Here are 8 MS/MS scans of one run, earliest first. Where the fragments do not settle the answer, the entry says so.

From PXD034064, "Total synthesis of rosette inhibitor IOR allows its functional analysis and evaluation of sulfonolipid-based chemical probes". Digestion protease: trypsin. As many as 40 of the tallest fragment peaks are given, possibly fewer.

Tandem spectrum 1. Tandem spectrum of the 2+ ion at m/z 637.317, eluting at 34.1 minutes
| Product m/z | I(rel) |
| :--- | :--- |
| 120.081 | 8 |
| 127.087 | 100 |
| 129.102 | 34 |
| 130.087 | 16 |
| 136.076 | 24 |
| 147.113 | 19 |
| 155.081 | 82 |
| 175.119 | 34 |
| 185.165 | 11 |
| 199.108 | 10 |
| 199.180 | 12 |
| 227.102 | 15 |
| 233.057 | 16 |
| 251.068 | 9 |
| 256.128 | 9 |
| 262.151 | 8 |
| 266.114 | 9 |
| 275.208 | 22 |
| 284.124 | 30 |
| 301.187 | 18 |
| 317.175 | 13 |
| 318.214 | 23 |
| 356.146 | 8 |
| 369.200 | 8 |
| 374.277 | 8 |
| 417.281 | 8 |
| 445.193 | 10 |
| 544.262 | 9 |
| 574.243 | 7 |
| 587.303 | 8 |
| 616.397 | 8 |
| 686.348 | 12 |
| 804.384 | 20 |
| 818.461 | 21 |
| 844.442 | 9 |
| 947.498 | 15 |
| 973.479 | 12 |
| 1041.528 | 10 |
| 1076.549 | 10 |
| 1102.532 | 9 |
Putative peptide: no reliable match

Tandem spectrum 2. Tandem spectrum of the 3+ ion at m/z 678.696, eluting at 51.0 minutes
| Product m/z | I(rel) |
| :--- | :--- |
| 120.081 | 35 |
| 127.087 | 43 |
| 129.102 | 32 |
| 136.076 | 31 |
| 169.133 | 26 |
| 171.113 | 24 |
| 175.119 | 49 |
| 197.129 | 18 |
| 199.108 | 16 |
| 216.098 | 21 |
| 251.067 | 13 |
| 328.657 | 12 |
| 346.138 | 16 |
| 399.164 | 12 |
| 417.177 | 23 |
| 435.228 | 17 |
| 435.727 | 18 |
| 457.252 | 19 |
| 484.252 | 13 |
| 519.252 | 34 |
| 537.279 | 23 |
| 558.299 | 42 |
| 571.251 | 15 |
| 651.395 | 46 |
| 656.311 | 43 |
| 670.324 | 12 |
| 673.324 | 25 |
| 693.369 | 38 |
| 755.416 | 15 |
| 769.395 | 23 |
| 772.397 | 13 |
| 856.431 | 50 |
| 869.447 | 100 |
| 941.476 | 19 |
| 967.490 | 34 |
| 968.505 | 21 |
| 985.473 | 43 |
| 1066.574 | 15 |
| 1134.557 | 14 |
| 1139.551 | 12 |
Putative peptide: GK[+43.0058]RPNEIEVVPVDTPAGGR
ID confidence: 35%
Also possible: something else (65%)
Peak labels: 175.12: y1, 457.25: y5, 558.30: y6, 673.32: y7, 772.40: y8, 869.45: y9, 435.23: y9++, 967.49: b8, 484.25: b8++, 1066.57: b9, 328.66: y7-NH3++, 435.73: y9++ iso1

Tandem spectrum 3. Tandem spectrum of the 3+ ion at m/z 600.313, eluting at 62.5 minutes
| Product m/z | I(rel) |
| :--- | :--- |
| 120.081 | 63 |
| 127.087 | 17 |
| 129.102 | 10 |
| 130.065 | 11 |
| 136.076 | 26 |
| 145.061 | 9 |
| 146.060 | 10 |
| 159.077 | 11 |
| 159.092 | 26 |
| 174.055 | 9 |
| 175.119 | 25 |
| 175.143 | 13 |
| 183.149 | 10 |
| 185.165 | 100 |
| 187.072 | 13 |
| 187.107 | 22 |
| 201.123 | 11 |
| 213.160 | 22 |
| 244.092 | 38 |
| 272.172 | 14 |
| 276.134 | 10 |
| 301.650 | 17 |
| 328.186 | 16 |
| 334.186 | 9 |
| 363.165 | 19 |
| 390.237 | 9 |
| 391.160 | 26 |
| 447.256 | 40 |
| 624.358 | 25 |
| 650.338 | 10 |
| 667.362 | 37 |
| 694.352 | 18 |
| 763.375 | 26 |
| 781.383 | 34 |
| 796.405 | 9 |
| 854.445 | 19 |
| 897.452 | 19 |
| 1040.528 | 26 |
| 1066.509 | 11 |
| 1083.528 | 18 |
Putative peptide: LVDAGFIWTEPHSK[+43.0058]R
ID confidence: 80%
Also possible: something else (20%)
Peak labels: 175.12: y1, 667.36: y5, 334.19: y5++, 796.41: y6, 897.45: y7, 1083.53: y8, 213.16: b2, 328.19: b3, 650.34: y5-NH3, 1066.51: y8-NH3, 185.17: a2, 159.08: internal DA-CO, 187.07: internal DA, 244.09: internal DAG, 276.13: internal AGF, 391.16: internal DAGF, 120.08: F immonium, 159.09: W immonium

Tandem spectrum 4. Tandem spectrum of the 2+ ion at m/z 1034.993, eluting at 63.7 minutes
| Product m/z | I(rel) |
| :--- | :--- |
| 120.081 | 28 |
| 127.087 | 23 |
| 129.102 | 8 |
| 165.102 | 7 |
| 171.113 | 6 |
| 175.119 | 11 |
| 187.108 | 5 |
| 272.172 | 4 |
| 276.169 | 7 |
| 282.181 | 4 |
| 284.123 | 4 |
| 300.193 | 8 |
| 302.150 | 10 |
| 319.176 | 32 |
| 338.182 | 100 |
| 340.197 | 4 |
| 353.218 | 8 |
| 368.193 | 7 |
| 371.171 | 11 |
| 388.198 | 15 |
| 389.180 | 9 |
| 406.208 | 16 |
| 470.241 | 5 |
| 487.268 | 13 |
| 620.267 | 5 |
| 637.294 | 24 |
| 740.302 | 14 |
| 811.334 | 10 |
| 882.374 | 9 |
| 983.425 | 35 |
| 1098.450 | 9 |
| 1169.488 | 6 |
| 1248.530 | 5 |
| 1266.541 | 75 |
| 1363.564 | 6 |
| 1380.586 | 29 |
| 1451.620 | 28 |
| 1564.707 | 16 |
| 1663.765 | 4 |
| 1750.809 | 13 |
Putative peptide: FK[+43.0058]SVLANPADTAACPSDYR
ID confidence: 35%
Also possible: something else (65%)
Peak labels: 175.12: y1, 338.18: y2, 637.29: y5, 740.30: y6, 811.33: y7, 882.37: y8, 983.43: y9, 1098.45: y10, 1169.49: y11, 1266.54: y12, 1380.59: y13, 1451.62: y14, 1564.71: y15, 1663.77: y16, 1750.81: y17, 319.18: b2, 406.21: b3, 620.27: y5-NH3, 1248.53: y12-H2O, 1363.56: y13-NH3, 302.15: b2-NH3, 388.20: b3-H2O, 389.18: b3-NH3, 487.27: b4-H2O, 187.11: internal SV, 282.18: internal SVL-H2O, 284.12: internal PAD, 300.19: internal SVL, 120.08: F immonium

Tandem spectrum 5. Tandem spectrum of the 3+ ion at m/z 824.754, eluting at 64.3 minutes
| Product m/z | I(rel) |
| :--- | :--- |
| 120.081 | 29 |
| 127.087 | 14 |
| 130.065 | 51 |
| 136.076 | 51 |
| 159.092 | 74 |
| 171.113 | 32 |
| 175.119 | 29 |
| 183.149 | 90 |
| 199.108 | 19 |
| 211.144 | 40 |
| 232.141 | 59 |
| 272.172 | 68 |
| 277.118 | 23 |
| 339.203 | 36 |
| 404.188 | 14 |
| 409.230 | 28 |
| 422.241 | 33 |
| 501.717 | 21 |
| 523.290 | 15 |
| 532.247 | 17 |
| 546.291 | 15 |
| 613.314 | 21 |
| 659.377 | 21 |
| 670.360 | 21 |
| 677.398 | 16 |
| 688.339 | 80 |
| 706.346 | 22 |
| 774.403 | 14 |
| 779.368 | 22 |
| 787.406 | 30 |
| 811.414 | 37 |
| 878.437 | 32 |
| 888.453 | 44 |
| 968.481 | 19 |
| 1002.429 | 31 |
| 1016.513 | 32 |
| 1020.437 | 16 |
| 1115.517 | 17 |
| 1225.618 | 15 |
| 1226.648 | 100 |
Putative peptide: EHSK[+43.0058]SYSASLLPIQTVGVQGDGR
ID confidence: 85%
Also possible: something else (15%)
Share of listed intensity explained: 52%; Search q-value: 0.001; Stretches of unproven order: E1-S9, P12-I13, G17-V18, G20-D21
Peak labels: 175.12: y1, 232.14: y2, 404.19: y4, 532.25: y5, 688.34: y7, 787.41: y8, 888.45: y9, 1016.51: y10, 1226.65: y12, 1020.44: b9, 1002.43: b9-H2O, 501.72: b9-H2O++, 1115.52: b10-H2O, 183.15: internal LP-CO, 211.14: internal LP, 339.20: internal PIQ, 136.08: Y immonium

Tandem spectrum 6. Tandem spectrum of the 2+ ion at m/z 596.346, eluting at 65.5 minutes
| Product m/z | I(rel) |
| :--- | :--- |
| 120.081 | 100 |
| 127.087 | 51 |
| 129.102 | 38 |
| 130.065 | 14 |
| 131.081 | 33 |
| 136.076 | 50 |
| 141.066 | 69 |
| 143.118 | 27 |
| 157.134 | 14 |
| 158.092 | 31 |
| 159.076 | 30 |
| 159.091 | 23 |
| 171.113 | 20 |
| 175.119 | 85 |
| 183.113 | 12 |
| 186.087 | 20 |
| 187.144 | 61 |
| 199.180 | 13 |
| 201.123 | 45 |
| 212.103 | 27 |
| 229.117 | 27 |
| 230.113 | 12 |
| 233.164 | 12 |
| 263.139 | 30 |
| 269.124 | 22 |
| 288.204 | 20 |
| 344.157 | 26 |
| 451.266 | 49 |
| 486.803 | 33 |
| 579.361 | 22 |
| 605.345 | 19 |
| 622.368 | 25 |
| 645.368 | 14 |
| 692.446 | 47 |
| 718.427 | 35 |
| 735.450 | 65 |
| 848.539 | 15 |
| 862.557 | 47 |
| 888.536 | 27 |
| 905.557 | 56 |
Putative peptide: GTQGILK[+43.0058]YLR
ID confidence: 90%
Share of listed intensity explained: 56%; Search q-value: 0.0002; Stretches of unproven order: G1-T2
Peak labels: 175.12: y1, 288.20: y2, 451.27: y3, 622.37: y4, 735.45: y5, 848.54: y6, 905.56: y7, 159.08: b2, 344.16: b4, 158.09: y1-NH3, 605.35: y4-NH3, 718.43: y5-NH3, 888.54: y7-NH3, 141.07: b2-H2O, 269.12: b3-H2O, 131.08: a2, 143.12: internal GI-CO, 171.11: internal GI, 186.09: internal QG, 212.10: internal TQ-H2O, 230.11: internal TQ, 136.08: Y immonium

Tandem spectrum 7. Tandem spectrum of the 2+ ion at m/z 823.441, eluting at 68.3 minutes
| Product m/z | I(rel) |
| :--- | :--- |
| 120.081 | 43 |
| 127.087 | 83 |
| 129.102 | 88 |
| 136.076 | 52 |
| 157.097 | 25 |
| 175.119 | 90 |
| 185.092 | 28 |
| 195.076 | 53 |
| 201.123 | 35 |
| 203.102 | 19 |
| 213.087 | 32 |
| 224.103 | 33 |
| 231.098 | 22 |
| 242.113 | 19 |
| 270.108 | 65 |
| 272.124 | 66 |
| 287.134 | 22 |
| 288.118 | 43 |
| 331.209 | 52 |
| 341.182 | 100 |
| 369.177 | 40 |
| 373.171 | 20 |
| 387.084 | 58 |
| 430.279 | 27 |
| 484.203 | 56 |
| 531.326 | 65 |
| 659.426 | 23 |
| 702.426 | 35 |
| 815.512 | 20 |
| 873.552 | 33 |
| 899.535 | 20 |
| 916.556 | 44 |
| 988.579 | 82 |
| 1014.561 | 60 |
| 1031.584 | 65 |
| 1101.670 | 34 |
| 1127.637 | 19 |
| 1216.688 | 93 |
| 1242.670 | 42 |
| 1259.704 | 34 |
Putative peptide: ETGVDIDTLK[+43.0058]TVGVR
ID confidence: 90%
Share of listed intensity explained: 59%; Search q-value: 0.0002; Stretches of unproven order: E1-T2, D5-I6, G13-V14
Peak labels: 175.12: y1, 331.21: y3, 430.28: y4, 531.33: y5, 702.43: y6, 815.51: y7, 916.56: y8, 1031.58: y9, 1259.70: y11, 231.10: b2, 288.12: b3, 899.54: y8-NH3, 1014.56: y9-NH3, 1127.64: y10-NH3, 1242.67: y11-NH3, 213.09: b2-H2O, 270.11: b3-H2O, 369.18: b4-H2O, 484.20: b5-H2O, 203.10: a2, 129.10: internal GV-CO, 157.10: internal GV, 201.12: internal TV, 272.12: internal GVD, 373.17: internal TGVD

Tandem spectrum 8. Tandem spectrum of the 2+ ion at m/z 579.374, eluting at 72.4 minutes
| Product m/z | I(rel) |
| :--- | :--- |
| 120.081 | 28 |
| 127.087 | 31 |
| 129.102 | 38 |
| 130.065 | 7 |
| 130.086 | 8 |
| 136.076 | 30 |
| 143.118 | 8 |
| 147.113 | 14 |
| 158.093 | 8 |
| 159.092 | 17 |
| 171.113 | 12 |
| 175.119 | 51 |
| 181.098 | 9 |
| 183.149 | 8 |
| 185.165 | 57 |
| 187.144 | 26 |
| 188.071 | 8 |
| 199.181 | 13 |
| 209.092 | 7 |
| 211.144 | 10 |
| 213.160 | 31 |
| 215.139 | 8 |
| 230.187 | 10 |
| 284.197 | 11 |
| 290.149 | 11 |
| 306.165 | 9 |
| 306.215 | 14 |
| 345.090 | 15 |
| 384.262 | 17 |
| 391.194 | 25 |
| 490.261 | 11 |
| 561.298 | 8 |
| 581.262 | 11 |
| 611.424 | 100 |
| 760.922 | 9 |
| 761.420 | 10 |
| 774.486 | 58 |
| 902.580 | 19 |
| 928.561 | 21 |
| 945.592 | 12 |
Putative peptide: VLK[+43.0058]YPLLLR
ID confidence: 90%
Share of listed intensity explained: 52%; Stretches of unproven order: V1-L2, P5-L8
Peak labels: 175.12: y1, 611.42: y5, 306.22: y5++, 774.49: y6, 945.59: y7, 213.16: b2, 384.26: b3, 158.09: y1-NH3, 928.56: y7-NH3, 185.17: a2, 183.15: internal PL-CO, 211.14: internal PL, 136.08: Y immonium